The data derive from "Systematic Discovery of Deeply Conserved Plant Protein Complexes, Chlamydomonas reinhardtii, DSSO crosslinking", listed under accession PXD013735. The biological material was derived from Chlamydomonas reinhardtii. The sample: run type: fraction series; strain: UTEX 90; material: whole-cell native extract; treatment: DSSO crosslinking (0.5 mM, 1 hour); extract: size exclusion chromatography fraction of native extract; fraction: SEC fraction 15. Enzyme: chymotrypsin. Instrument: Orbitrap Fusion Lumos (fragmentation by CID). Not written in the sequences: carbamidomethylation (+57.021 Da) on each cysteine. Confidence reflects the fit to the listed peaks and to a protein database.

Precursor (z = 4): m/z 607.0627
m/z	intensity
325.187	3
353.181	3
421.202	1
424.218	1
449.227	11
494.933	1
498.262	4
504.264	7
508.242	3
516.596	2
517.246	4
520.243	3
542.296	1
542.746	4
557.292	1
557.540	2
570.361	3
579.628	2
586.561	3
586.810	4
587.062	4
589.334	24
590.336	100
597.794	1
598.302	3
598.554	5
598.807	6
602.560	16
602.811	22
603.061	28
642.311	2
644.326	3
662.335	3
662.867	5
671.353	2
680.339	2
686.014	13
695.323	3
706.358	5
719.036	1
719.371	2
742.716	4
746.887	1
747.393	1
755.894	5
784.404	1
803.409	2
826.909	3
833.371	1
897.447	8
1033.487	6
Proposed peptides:
  QAAVARNM[+15.9949]NESLKVPEFRVSY, fairly confident
PTMs: oxidation on M8
Theoretical neutral mass: 2424.2220 Da
Mass error: -0.1 ppm
Explained intensity: 40%
Bonds covered: 8 of 20
Source protein: Dihydrolipoamide acetyltransferase component of pyruvate dehydrogenase complex (CHLRE_03g158900v5, A0A2K3DW88)
Position in protein: 280-300
Neutral mass: 2424.222 Da
Stretches of unproven order: Q1-A2, R6-M8, N9-E10, S11-V14, P15-E16, F17-Y21
Annotated peaks: 671.353 (y5+), 897.447 (y7+), 449.227 (y7++), 662.867 (y11++), 784.404 (y13++), 662.335 (y16+++), 686.014 (y17+++), 719.036 (y18+++), 742.716 (y19+++), 557.292 (y19++++), 353.181 (b4-NH3+), 424.218 (b5-NH3+), 421.202 (b8-NH3++), 542.746 (b10-NH3++), 642.311 (b12-H2O++), 706.358 (b13-H2O++), 755.894 (b14-H2O++), 602.560 (parent-H2O++++), 602.811 (parent-NH3++++), 557.540 (y19++++ iso1), 603.061 (parent-NH3++++ iso1), 719.371 (y18+++ iso1)